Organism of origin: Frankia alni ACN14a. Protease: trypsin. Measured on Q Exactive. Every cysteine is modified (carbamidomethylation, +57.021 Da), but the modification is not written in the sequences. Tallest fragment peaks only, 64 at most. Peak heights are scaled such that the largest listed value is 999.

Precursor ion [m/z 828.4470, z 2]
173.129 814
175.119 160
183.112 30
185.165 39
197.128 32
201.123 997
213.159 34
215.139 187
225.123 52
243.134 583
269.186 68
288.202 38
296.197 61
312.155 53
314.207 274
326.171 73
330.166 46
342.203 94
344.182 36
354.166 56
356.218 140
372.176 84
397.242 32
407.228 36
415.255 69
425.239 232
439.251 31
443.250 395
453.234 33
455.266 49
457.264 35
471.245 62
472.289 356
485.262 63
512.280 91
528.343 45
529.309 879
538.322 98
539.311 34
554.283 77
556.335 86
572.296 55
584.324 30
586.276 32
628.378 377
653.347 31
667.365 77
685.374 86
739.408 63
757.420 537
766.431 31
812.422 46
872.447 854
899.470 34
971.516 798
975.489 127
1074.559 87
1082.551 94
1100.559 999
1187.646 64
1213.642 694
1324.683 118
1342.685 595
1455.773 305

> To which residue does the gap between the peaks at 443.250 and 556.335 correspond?
Spacing 113.085 -> leucine or isoleucine (L/I), residue mass 113.084.

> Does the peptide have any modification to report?
None to report.

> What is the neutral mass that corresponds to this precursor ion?
Evaluating 2 × (m/z − 1.00728) gives 1654.879 Da.

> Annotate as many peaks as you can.
  173.129 a2
  175.119 y1
  183.112 b2-H2O
  185.165 internal-VI-CO
  201.123 b2
  213.159 internal-VI
  215.139 internal-IE-CO
  225.123 internal-IE-H2O
  243.134 internal-IE
  288.202 y2
  296.197 b3-H2O
  314.207 b3
  342.203 internal-VIE
  354.166 internal-ELE-H2O
  356.218 internal-IEL
  372.176 internal-ELE
  415.255 a4
  425.239 b4-H2O
  443.250 b4
  455.266 y4-NH3
  471.245 internal-ELEV
  472.289 y4
  485.262 internal-IELE
  512.280 y5-NH3
  528.343 a5
  529.309 y5
  538.322 b5-H2O
  556.335 b5
  628.378 y6
  667.365 b6-H2O
  685.374 b6
  739.408 y7-H2O
  757.420 y7
  766.431 b7-H2O
  872.447 y8
  899.470 b8
  971.516 y9
  1082.551 y10-H2O
  1100.559 y10
  1213.642 y11
  1324.683 y12-H2O
  1342.685 y12
  1455.773 y13

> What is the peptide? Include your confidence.
  TVIELEVDEVGPSLR [0.99]

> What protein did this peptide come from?
Single-stranded DNA-binding protein (ssb, Q0RAR5), residues 97 to 111.

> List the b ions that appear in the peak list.
b2, b3, b4, b5, b6 and b8.

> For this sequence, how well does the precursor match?
Calculation gives m/z 828.4462, hence an error of +1.0 ppm.

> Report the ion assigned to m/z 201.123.
The peak at m/z 201.123 comes from b2, that is, the first 2 residues (TV), charge 1+.